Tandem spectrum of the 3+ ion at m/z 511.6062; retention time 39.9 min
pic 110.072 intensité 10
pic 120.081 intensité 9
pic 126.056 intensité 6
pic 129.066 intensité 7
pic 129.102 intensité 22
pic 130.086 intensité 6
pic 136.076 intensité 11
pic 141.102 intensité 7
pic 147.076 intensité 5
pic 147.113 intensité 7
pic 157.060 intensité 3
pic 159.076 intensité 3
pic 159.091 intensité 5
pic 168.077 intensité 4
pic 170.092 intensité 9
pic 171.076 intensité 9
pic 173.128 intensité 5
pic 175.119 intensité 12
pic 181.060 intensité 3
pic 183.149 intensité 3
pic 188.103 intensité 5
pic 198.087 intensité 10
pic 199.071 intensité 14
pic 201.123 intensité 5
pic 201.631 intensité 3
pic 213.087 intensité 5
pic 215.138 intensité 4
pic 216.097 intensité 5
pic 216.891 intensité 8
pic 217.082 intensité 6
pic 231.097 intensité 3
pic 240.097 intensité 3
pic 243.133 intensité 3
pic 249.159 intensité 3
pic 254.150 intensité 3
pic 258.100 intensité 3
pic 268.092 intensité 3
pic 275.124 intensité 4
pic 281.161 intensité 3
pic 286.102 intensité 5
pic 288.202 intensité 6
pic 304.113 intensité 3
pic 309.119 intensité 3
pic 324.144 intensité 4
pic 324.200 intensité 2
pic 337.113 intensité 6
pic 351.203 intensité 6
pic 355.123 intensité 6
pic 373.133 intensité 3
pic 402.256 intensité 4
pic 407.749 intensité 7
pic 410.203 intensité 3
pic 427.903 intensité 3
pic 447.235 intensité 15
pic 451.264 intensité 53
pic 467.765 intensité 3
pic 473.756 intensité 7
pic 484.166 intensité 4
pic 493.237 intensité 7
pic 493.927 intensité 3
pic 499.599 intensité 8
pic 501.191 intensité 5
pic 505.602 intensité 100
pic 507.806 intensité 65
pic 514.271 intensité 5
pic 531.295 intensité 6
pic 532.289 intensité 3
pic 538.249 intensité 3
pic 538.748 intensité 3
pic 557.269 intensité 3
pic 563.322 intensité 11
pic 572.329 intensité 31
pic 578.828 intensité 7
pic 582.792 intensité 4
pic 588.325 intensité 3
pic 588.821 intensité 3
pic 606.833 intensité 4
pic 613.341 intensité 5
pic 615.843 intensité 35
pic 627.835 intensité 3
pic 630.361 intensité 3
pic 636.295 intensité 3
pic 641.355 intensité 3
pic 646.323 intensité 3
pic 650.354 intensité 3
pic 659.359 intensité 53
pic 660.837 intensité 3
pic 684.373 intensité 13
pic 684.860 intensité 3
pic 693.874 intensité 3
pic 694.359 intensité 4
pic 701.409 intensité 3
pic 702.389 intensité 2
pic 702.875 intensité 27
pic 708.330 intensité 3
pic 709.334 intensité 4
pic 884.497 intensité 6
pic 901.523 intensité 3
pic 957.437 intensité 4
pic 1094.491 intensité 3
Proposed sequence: QSSSEISLAVERAR, probability 99%
Modifications: none | Monoisotopic mass: 1531.7954 Da | Mass error: +0.9 ppm | Explained intensity: 63% | Cleavages seen: 12 of 13 | Species: Mus musculus | Order not fixed by the main ion series: R12-A13
Interpreted peaks:
173.128  IS-CO internal
175.119  y1+
188.103  a2+
198.087  b2-H2O+
199.071  b2-NH3+
201.123  IS internal
201.631  y3++
215.138  EI-CO internal
216.097  b2+
217.082  SE internal
243.133  EI internal
286.102  b3-NH3+
304.113  SSE internal
351.203  y6++
373.133  b4-NH3+
402.256  y3+
407.749  y7++
451.264  y8++
501.191  b5-H2O+
505.602  prec-H2O+++
507.806  y9++
514.271  y4-NH3+
531.295  y4+
563.322  y10-H2O++
572.329  y10++
606.833  y11-H2O++
613.341  y5-NH3+
615.843  y11++
630.361  y5+
650.354  y12-H2O++
659.359  y12++
684.373  y6-NH3+
693.874  y13-H2O++
694.359  y13-NH3++
701.409  y6+
702.875  y13++
884.497  y8-NH3+
901.523  y8+

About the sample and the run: The sample was taken from Mus musculus. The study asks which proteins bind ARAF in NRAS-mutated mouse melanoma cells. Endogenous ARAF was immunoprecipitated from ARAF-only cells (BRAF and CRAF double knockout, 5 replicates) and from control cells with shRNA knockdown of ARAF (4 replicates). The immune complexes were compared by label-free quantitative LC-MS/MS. Enzyme: trypsin. The peptide ions were fragmented by HCD; the mass spectrometer was Q Exactive HF-X.